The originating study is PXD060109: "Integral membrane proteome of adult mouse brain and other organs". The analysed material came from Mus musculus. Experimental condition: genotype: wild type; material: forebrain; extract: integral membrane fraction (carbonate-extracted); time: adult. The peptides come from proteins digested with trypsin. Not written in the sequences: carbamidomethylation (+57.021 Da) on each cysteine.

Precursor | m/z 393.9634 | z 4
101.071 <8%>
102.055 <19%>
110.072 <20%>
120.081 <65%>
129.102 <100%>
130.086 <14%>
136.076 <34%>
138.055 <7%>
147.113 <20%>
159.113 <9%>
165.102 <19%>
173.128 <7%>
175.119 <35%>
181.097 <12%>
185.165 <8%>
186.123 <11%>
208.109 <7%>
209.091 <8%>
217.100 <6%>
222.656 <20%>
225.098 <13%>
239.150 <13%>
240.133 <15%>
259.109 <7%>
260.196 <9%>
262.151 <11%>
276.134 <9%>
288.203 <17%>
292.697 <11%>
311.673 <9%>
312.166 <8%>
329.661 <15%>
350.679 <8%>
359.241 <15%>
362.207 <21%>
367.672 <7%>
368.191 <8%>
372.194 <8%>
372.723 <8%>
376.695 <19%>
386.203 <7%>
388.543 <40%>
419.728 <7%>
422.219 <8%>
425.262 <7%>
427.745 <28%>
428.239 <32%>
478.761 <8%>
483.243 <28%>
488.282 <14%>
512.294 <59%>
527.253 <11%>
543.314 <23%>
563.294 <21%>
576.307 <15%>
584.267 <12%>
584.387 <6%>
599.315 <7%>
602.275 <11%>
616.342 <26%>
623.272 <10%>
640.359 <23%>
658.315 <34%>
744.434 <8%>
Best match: KQEESVQKQEAIR
How sure: almost certain, 99%
Other possibilities: none
Modifications: none
Formula: C65H113N21O24
Calculated monoisotopic mass: 1571.8267 Da
Mass error: -1.4 ppm
Share of listed intensity explained: 31%
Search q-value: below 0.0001
From protein: ATPase family AAA domain-containing protein 3A (Atad3a, Q925I1)
Location: 157-169
Species: Mus musculus
Peak labels: {"immonium Q": 101.07, "immonium E": 102.06, "b2-18^2+": 120.08, "y1": 175.12, "b2-18": 239.15, "b2-17": 240.13, "y2": 288.20, "y3": 359.24, "b3-18": 368.19, "y6^2+": 372.72, "b3": 386.20, "y7-18^2+": 427.75, "y7-17^2+": 428.24, "y4": 488.28, "b5-18": 584.27, "y5-17": 599.32, "b5": 602.28, "y5": 616.34, "y6": 744.43}